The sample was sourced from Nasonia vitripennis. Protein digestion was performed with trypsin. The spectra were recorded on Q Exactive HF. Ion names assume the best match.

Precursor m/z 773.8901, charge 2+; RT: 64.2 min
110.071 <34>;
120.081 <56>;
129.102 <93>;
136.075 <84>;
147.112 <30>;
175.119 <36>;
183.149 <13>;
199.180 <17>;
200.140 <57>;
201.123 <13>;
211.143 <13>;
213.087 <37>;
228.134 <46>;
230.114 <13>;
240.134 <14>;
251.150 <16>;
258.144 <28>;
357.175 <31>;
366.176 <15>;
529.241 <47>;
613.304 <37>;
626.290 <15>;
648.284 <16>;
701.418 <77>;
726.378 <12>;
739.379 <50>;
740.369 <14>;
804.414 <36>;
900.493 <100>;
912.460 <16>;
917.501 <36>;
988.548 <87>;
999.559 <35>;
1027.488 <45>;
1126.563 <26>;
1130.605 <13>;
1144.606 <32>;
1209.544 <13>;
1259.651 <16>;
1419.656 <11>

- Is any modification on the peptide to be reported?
  None to report.

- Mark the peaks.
  175.119 (y1 +R), 613.304 (y5), 726.378 (y6 +I), 912.460 (y7 +W), 1027.488 (y8 +D), 1126.563 (y9 +V), 258.144 (b3 +VSA), 240.134 (b3-H2O), 110.071 (immonium H), 136.075 (immonium Y)

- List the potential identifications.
  1) VSAYVDWIAEHTR [99%]

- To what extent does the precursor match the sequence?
  m/z calculated: 773.8861. Resulting error: +5.2 ppm.

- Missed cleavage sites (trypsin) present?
  It has none.

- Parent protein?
  chymotrypsin (A0A7M7TDD7), residues 241 to 253.